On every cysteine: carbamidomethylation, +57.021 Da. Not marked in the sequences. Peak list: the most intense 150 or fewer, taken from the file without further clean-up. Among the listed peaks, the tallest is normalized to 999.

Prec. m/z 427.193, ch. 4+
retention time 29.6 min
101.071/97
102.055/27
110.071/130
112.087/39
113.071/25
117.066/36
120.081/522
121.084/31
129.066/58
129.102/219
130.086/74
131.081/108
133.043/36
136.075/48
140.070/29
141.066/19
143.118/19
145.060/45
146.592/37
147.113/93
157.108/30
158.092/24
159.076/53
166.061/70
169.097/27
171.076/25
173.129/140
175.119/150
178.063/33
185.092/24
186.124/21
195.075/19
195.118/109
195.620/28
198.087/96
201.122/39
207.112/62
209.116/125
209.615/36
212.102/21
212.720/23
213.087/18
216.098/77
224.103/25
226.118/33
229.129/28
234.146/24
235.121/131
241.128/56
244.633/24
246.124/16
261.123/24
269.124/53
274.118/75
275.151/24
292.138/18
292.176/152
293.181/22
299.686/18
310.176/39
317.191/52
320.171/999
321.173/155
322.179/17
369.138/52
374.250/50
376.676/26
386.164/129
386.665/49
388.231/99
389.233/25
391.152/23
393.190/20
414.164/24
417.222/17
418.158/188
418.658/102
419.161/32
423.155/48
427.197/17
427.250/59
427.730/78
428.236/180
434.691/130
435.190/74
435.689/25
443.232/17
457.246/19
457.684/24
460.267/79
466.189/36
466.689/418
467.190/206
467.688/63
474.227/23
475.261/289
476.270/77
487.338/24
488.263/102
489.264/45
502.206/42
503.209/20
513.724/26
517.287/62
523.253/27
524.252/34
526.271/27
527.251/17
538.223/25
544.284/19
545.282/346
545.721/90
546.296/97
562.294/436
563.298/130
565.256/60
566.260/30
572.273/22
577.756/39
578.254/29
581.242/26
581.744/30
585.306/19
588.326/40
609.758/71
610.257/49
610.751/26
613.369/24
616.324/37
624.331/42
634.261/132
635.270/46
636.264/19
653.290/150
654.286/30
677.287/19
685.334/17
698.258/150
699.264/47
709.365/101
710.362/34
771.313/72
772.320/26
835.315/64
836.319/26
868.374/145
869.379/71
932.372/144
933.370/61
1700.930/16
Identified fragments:
  320.171 b2
  466.689 y7^2
  545.282 b5
  467.190 y7^2 M+1
  418.158 y6^2
  321.173 b2 M+1
  292.176 a2
  175.119 y1
  698.258 y5
  868.374 y7-64
  932.372 y7
  634.261 y5-64
  434.691 y7-64^2
  110.071 imm H
  386.164 y6-64^2
  209.116 b3^2
  488.263 b4
  418.658 y6^2 M+1
  198.087 int(GAS-18)
  545.721 y9^2
  460.267 a4
  216.098 int(GAS)
  435.190 y7-64^2 M+1
  609.758 y11^2
  869.379 y7-64 M+1
  835.315 y6
  467.688 y7^2 M+2
  517.287 a5
  933.370 y7 M+1
  610.257 y11^2 M+1
  386.665 y6-64^2 M+1
  136.075 imm Y
  699.264 y5 M+1
  635.270 y5-64 M+1
  489.264 b4 M+1
  502.206 y8^2
  588.326 a6
  577.756 y11-64^2
  112.087 imm R-17
  616.324 b6
  133.043 imm C(cam)
  466.189 int(APHC)
  226.118 int(PAG)
  419.161 y6^2 M+2
  581.744 y10^2 M+1
  157.108 y1-18
  578.254 y11-64^2 M+1
  102.055 imm E
  836.319 y6 M+1
  513.724 y9-64^2
  581.242 y10^2
  435.689 y7-64^2 M+2
  538.223 y4
  158.092 y1-17
  244.633 b4^2
  457.684 y7-18^2
  474.227 y4-64
  293.181 a2 M+1
  393.190 int(SAPH)
  636.264 y12-18^2
  685.334 b7-18
  427.197 parent^4
  322.179 b2 M+2
  417.222 b3
Proposed peptides:
- RYPAGASAPHCEM[+15.9949]SR: 99%
PTMs: oxidation on M13; Molecular formula: C69H108N24O23S2; Calculated monoisotopic mass: 1704.7461 Da; Matched intensity: 52%; Bond coverage: 11 of 14; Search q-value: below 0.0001; From protein: Tapasin (Tapbp, Q9R233); Location: 84-98; Observed mass: 1704.743 Da

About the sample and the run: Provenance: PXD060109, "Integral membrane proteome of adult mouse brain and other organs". Organism: Mus musculus. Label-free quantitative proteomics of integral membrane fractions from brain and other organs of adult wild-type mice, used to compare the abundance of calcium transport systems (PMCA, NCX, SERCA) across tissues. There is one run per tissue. Sample conditions: genotype: wild type; material: spleen; extract: integral membrane fraction (carbonate-extracted); time: adult. Proteins were proteolysed with trypsin.